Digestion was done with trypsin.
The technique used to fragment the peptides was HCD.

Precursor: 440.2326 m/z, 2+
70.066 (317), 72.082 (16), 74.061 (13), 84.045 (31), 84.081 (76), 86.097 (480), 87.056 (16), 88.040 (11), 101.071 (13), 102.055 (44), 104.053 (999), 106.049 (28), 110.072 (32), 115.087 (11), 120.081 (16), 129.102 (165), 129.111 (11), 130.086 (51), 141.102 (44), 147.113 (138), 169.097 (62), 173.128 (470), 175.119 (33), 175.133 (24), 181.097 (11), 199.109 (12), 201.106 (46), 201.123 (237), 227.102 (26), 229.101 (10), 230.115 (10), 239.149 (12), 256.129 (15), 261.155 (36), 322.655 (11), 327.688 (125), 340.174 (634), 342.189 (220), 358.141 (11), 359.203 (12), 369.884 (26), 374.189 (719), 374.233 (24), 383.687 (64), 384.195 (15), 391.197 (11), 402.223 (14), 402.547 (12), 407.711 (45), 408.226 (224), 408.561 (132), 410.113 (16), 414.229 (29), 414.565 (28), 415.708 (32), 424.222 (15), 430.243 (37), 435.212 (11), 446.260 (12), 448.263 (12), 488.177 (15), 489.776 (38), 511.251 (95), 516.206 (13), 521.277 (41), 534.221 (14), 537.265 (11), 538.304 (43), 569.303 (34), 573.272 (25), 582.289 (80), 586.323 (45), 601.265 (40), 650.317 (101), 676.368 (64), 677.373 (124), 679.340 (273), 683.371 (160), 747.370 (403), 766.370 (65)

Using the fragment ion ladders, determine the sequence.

The precursor sits at m/z 440.2326 with charge 2+, so the neutral mass is 878.451 Da.

y series | from C-terminus | start H2O + H+ (19.018):
y1 147.113: +128.095 = K
y2 261.155: +114.042 = N
y3 424.222: +163.067 = Y
y4 511.251: +87.029 = S
y5 582.289: +71.038 = A
y6 679.340: +97.051 = P
y7 766.370: +87.030 = S
From the last y ion to the whole peptide (MH+): 113.09 = L/I

The assignment is ISPASYNK, and calculation gives its mass as 878.450 Da. Telling L from I takes more than these masses.

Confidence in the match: secure, 99%
Labelled peaks: {"imm. P": 70.066, "imm. K-17": 84.081, "imm. L/I": 86.097, "imm. N": 87.056, "y1-18": 129.102, "y1-17": 130.086, "y1": 147.113, "a2": 173.128, "b2": 201.123, "y4^2+": 256.129, "y2": 261.155, "y6^2+": 340.174, "y7^2+": 383.687, "y3": 424.222, "y4": 511.251, "y5": 582.289, "y6": 679.340, "y7": 766.370}